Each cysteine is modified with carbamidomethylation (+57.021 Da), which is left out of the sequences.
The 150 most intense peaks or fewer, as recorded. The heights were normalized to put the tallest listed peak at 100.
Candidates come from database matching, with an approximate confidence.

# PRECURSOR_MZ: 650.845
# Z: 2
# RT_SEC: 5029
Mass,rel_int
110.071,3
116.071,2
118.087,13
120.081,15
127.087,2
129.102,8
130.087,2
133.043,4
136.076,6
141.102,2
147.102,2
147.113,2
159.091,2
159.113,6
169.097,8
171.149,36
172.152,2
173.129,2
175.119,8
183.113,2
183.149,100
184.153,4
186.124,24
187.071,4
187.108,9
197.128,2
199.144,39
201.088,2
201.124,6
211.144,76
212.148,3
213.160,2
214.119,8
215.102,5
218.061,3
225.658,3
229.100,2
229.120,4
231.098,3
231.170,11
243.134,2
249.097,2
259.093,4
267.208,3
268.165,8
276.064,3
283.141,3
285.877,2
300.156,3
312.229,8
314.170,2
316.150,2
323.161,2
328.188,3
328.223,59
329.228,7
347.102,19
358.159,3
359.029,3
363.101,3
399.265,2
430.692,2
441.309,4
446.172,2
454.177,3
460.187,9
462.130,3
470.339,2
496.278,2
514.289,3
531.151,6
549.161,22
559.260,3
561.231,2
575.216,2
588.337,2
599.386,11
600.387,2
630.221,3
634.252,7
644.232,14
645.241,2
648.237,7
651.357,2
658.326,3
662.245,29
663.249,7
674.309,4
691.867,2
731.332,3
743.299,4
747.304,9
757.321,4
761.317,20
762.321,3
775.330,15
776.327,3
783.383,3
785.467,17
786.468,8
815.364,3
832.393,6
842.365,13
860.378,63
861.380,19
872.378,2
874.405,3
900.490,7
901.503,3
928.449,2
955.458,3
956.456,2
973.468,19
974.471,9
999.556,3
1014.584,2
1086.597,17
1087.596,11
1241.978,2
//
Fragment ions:
- 118.087: y1 +V
- 231.170: y2 +I
- 328.223: y3 +P
- 441.309: y4 +L
- 199.144: b2 +VV
- 312.229: b3 +I
- 399.265: b4 +S
- 514.289: b5 +D
- 674.309: b6 +C
- 731.332: b7 +G
- 860.378: b8 +E
- 973.468: b9 +L
- 213.160: y2-H2O
- 496.278: b5-H2O
- 842.365: b8-H2O
- 955.458: b9-H2O
- 171.149: a2
- 832.393: a8
- 300.156: internal-GEL
- 316.150: internal-ISD
- 347.102: internal-CGE
- 460.187: internal-CGEL
- 462.130: internal-DCGE
- 133.043: immonium C(cam)
- 172.152: a2 13C
- 329.228: y3 13C
- 861.380: b8 13C
- 956.456: b9-H2O 13C
- 974.471: b9 13C
Interpretation: VVISDCGELPIV
Confidence: 99%
Also possible: n/a
Calculated monoisotopic mass: 1299.6744 Da
Intensity explained: 36%
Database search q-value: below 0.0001
Protein's organism: Solanum lycopersicum
Precursor neutral mass: 1299.675 Da
Stretches of unproven order: none

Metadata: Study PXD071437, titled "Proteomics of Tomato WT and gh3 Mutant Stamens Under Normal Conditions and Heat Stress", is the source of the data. This sample is of Solanum lycopersicum origin. Sample conditions: strain: Micro-Tom; material: stamens from 10 mm floral buds. Digested with trypsin. The data come from Q Exactive.